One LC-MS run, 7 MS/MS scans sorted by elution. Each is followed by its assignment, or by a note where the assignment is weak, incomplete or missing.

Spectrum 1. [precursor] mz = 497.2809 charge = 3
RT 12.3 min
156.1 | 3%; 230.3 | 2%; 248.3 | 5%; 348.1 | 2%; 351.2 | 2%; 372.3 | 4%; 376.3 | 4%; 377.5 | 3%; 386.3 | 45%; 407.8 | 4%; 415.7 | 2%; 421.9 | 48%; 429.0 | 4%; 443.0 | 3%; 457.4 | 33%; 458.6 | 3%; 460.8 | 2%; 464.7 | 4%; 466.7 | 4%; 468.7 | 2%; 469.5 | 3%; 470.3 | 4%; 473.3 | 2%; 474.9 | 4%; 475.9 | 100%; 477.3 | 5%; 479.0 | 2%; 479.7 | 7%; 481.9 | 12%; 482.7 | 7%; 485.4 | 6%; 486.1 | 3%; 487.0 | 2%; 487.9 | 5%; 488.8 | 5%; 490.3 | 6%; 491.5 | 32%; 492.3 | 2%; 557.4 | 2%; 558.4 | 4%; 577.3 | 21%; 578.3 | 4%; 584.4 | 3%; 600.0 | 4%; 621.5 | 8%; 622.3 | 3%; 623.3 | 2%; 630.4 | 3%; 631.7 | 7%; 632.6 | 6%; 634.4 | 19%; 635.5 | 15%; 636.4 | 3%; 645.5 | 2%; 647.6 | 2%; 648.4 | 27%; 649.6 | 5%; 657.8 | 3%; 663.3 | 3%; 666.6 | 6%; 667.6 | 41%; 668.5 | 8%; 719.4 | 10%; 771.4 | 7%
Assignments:
y1 376.3
b4^2 386.3
b5^2 421.9
b6^2 457.4
y2-NH3 473.3
y2 490.3
p-H2O^3 491.5
y3 577.3
y3 M+1 578.3
b3 634.4
y4 648.4
y4 M+1 649.6
y5 719.4
b4 771.4
What it could be:
#1 [TMT6plex]-M[Dioxidation]LQHAASNK[TMT6plex] (good, 90%)
Theoretical neutral mass: 1488.8124 Da
Explained intensity: 44%
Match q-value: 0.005
Residues whose order the peaks leave open: M1-Q3

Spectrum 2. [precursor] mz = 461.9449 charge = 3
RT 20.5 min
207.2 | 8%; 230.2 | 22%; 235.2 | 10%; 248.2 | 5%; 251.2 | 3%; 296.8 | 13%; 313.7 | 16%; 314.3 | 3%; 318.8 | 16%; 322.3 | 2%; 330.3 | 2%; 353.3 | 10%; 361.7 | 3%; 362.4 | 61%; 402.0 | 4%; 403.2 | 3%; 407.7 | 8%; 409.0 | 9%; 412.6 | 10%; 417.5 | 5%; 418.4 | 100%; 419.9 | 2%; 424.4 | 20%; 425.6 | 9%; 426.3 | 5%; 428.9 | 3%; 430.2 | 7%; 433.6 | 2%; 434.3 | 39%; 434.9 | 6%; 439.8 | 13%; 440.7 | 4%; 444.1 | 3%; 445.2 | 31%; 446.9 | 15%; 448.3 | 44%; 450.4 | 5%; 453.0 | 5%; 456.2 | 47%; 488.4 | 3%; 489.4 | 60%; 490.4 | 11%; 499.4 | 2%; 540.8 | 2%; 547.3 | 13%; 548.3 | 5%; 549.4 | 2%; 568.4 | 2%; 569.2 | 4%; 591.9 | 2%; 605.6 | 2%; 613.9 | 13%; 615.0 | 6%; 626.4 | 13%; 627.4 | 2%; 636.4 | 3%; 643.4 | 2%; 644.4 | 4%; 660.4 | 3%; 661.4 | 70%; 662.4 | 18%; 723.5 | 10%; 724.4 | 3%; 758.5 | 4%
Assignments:
y4^2 362.4
b6^3 418.4
b5^2 or b1 448.3
p-H2O^3 456.2
y2 489.4
y2 M+1 490.4
b2 547.3
b2 M+1 548.3
y3 626.4
y3 M+1 627.4
b3 661.4
b3 M+1 662.4
y4 723.5
y4 M+1 724.4
b4 758.5
What it could be:
#1 [TMT6plex]-W[Dioxidation]VNPHK[TMT6plex]L (good, 85%)
Theoretical neutral mass: 1382.8076 Da
Explained intensity: 55%
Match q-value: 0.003
Residues whose order the peaks leave open: W1-V2

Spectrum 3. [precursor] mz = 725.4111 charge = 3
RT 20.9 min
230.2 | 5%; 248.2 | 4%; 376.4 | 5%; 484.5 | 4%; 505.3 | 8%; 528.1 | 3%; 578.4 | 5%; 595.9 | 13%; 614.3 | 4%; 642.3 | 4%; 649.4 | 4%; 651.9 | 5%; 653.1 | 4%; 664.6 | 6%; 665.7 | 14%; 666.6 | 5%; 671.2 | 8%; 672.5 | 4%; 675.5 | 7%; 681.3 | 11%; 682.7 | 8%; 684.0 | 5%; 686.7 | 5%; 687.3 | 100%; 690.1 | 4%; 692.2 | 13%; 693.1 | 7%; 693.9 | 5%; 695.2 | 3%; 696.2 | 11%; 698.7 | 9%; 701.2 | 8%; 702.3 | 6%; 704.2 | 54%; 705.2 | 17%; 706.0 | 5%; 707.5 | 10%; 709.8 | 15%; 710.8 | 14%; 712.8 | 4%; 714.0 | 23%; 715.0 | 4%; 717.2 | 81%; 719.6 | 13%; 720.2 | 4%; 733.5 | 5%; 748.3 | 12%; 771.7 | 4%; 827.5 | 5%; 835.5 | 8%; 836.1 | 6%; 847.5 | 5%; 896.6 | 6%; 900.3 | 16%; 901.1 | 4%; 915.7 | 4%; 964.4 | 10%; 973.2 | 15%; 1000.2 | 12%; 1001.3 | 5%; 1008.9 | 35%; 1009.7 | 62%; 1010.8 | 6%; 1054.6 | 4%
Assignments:
y1 376.4
b2 505.3
y6^2 578.4
y8^2 664.6
y9^2 714.0
p-H2O^3 719.6
y2 733.5
b4 748.3
y10^2 771.7
y11^2 835.5
b5 847.5
y3 896.6
b12^2 900.3
y5 1054.6
What it could be:
#1 [TMT6plex]-GW[Dioxidation]QDVTATSAYK[TMT6plex]K[TMT6plex] (good, 90%)
Theoretical neutral mass: 2173.1988 Da
Explained intensity: 16%
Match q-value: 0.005
Residues whose order the peaks leave open: G1-W2, T6-A7, S9-A10

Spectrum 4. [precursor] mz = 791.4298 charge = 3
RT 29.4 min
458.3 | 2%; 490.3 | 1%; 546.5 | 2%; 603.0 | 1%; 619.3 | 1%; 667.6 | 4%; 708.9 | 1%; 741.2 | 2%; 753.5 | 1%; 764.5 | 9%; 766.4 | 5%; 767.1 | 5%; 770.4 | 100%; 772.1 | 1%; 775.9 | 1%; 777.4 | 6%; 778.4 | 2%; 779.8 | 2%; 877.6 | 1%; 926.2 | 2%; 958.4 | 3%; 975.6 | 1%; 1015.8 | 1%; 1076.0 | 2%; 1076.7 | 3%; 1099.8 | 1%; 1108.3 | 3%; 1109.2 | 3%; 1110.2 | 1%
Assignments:
b7^2 667.6
b8^2 741.2
y11-H2O^2 770.4
y5 777.4
y5 M+1 778.4
y12^2 958.4
What it could be:
#1 [TMT6plex]-IDK[TMT6plex]LM[Dioxidation]IEM[Oxidation]DGTENK[TMT6plex] (good, 85%)
Theoretical neutral mass: 2371.2583 Da
Explained intensity: 69%
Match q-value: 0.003
Residues whose order the peaks leave open: I1-D2, K3-E7, G10-K14

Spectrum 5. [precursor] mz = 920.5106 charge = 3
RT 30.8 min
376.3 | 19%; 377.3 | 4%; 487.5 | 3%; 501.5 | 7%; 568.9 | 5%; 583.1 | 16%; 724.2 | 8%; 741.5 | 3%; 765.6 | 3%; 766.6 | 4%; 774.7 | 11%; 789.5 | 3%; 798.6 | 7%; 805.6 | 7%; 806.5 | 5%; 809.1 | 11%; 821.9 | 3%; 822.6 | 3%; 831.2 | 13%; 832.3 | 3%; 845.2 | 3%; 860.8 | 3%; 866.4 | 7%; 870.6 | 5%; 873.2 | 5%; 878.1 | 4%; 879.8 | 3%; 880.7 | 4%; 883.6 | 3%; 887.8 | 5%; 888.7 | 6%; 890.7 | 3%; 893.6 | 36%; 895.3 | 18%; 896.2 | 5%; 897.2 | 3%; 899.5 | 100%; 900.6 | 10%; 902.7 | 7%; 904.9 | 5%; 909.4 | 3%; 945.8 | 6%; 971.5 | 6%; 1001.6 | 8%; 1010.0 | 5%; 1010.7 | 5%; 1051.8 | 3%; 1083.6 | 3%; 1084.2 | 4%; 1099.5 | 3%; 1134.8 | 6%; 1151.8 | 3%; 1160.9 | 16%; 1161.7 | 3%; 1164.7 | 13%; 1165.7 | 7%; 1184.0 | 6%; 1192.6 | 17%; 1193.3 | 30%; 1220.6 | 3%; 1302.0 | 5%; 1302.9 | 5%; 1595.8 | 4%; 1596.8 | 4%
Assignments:
y1 376.3
b5^2 501.5
b6^2 583.1
b9^2 724.2
b10^2 774.7
y11^2 798.6
b3 805.6
b11^2 831.2
b12^2 895.3
b4 902.7
b13^2 945.8
y5 971.5
b14^2 1010.0
b15^2 1083.6
y6 1099.5
b6 1164.7
b6 M+1 1165.7
b16^2 or y16^2 1192.6
y11 1595.8
y11 M+1 1596.8
What it could be:
#1 [TMT6plex]-FAK[TMT6plex]PVYPGQTLQTEM[Oxidation]W[Dioxidation]K[TMT6plex] (good, 90%)
Theoretical neutral mass: 2758.4973 Da
Explained intensity: 33%
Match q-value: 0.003
Residues whose order the peaks leave open: F1-K3, P7-Q9

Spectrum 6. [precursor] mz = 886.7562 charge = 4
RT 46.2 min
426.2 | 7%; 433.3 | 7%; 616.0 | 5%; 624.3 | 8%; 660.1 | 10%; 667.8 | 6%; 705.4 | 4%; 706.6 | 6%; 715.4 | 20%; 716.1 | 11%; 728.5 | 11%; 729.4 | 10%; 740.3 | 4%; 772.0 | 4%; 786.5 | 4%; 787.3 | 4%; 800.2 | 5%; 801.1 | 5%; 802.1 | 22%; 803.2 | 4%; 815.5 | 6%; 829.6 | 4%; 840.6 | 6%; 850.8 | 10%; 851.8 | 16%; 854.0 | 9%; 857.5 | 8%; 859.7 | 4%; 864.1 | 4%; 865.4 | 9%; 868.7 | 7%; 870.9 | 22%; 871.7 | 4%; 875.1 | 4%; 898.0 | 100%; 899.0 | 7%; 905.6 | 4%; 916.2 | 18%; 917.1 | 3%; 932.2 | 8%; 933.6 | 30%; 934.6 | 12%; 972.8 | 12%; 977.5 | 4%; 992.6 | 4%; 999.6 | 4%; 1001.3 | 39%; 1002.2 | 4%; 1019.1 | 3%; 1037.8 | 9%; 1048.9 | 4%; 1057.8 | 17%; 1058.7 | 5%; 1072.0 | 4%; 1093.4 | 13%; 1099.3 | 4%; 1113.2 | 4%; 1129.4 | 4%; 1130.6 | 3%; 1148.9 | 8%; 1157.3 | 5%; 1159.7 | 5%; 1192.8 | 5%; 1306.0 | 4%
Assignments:
y2 433.3
y8^2 624.3
y9^2 660.1
b12^2 715.4
y10^2 728.5
b6 786.5
y11^2 802.1
y12^2 851.8
y21^3 870.9
y4 905.6
y13^2 916.2
b7 933.6
b7 M+1 934.6
y14^2 or y24^3 972.8
y15^2 1001.3
b26^3 1037.8
y16^2 1057.8
y17^2 1093.4
b19^2 1113.2
b20^2 1148.9
y18^2 1157.3
b9 1159.7
y19^2 1192.8
y21^2 1306.0
What it could be:
#1 [TMT6plex]-GVEITGFPEAQALGLEVFHAGTALK[TMT6plex]N[Deamidated]GK[TMT6plex] isolated at M+1 (good, 85%)
Theoretical neutral mass: 3541.9753 Da
Explained intensity: 49%
Residues whose order the peaks leave open: G1-G6, P8-E9, G14-L15, G21-L24, K25-N26, G27-K28

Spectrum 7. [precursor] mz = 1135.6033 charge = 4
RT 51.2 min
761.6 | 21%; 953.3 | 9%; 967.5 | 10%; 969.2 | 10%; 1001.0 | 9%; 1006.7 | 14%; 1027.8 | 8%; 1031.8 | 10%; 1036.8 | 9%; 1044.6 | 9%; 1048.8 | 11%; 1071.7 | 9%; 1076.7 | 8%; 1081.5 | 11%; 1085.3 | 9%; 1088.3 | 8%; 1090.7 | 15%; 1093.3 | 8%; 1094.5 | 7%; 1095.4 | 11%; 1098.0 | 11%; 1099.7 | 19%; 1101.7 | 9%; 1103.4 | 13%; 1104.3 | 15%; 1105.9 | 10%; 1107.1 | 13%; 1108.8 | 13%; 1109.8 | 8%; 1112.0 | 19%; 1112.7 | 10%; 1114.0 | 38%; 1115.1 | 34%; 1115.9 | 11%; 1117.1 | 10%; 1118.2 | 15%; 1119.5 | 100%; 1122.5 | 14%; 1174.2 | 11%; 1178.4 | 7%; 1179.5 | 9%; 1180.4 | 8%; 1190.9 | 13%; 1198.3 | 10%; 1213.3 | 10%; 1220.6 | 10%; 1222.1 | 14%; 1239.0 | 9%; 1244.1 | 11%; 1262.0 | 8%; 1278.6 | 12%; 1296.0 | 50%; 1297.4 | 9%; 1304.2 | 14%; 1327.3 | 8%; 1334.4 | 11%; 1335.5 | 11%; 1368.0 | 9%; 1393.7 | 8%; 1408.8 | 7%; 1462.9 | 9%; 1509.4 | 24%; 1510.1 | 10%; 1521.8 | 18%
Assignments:
b9^2 761.6
b6 1101.7
y6 1108.8
y6 M+1 1109.8
b16^2 or y17-H2O^2 1213.3
y17^2 1222.1
y19^2 1368.0
y21^2 1509.4
b9 1521.8
What it could be:
#1 [TMT6plex]-K[TMT6plex]LDTGQYQEPWQYVDDIWLM[Oxidation]FNNAWLYNRK[TMT6plex] isolated at M+1 (tentative, 55%)

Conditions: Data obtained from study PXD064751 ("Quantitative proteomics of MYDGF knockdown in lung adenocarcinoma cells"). Source species: Homo sapiens. The study examines which biological processes MYDGF regulates in lung cells, following its identification as a candidate regulator in EGFR wild-type lung adenocarcinoma. Cells from a normal lung fibroblast line, an EGFR wild-type and an EGFR-mutant adenocarcinoma line were treated with control or MYDGF siRNA and compared by TMT 6-plex proteomics. All six runs are strong cation exchange fractions of one pooled TMT mix. Proteolysis: trypsin. Instrument: Orbitrap Fusion Lumos; fragmentation: CID. Fragments were measured at unit resolution, so match them within 0.5 m/z.